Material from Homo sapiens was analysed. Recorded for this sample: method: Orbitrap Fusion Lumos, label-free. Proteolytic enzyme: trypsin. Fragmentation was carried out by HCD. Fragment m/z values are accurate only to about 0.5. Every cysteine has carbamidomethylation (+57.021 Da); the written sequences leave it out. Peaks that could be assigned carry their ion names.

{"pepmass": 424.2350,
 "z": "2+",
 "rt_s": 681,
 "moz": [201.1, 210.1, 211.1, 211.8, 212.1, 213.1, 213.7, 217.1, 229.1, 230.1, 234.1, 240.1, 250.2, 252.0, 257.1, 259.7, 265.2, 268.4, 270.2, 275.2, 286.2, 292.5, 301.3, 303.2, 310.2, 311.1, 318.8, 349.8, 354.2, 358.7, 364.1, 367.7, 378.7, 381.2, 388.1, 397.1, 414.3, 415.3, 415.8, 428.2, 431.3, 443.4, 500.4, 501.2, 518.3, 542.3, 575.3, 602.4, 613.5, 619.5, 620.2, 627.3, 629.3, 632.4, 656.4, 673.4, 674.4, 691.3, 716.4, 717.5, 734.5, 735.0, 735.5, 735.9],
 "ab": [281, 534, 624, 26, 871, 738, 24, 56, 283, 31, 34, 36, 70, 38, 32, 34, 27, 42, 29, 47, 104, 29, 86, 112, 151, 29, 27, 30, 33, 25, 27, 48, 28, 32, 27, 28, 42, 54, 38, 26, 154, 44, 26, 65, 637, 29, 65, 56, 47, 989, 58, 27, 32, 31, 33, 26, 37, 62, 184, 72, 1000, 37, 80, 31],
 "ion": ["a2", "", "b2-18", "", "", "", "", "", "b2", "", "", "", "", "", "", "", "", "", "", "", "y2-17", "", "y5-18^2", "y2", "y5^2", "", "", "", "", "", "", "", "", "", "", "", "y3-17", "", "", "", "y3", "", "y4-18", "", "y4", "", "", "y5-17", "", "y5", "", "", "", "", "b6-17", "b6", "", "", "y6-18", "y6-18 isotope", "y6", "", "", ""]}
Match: LDTSQKR (99%)
Mods: none
Calculated monoisotopic mass: 846.4559 Da
Matched intensity: 56%
Cleavages seen: 6 of 6
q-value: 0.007
Species: Homo sapiens
Measured neutral mass: 846.455 Da